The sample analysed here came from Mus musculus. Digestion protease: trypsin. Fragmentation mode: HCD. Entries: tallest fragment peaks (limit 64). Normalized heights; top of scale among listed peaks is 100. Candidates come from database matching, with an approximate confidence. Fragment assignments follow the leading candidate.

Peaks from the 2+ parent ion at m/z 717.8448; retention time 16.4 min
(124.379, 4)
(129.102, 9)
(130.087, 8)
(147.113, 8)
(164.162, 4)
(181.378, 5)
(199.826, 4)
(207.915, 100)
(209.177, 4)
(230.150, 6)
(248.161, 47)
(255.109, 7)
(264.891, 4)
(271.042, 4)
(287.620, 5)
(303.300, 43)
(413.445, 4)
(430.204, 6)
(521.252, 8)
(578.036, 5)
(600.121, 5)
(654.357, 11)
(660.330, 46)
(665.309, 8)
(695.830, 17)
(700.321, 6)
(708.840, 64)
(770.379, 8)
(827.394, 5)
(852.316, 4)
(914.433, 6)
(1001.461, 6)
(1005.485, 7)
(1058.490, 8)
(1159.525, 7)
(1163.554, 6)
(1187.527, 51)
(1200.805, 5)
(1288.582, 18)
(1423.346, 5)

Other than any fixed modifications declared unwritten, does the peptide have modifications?
No modification to report.

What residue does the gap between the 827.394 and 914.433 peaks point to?
The match is serine (S): gap 87.039, residue mass 87.032.

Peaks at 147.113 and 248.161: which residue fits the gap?
The step is 101.048; threonine (T) has residue mass 101.048 and matches it.

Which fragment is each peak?
y1-H2O (129.102), y1-NH3 (130.087), y1 (147.113), y2-H2O (230.150), y2 (248.161), b2-NH3 (255.109), b4 (430.204), y5 (521.252), y14²⁺ (660.330), y7 (665.309), precursor-H2O²⁺ (708.840), b8 (770.379), b9 (827.394), b10 (914.433), b11 (1001.461), y11 (1005.485), b12 (1058.490), y13 (1163.554), b13 (1187.527), b14 (1288.582)

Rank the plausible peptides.
DRGTPATAGSSGETK - 0.99

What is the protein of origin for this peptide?
Replication factor C subunit 4 (Rfc4, Q99J62), residues 19 to 33.

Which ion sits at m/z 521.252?
It is y5 at m/z 521.252: the last 5 residues (SGETK), charge 1+.